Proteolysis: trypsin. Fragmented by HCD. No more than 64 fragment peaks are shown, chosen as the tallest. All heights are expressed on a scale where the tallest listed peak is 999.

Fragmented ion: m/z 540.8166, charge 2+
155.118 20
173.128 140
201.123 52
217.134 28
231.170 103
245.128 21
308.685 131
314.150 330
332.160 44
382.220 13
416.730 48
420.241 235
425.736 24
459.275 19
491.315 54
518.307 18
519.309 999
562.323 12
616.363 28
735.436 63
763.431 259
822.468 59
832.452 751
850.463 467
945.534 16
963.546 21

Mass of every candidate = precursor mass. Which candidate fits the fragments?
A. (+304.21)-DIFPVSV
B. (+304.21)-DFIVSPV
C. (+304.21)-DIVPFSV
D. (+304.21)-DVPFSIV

D
Matching the b and y ions to the spectrum gives 2 for A, 2 for B, 2 for C and 8 for D.

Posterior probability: 99%
Identified fragments:
- internal SI-CO, 173.128
- internal SI, 201.123
- internal PF-CO, 217.134
- y2+, 231.170
- internal PF, 245.128
- internal PFS-H2O, 314.150
- internal PFS, 332.160
- b1+, 420.241
- a2+, 491.315
- b2+, 519.309
- y5+, 562.323
- b3+, 616.363
- a4+, 735.436
- b4+, 763.431
- a5+, 822.468
- b5-H2O+, 832.452
- b5+, 850.463
- b6-H2O+, 945.534
- b6+, 963.546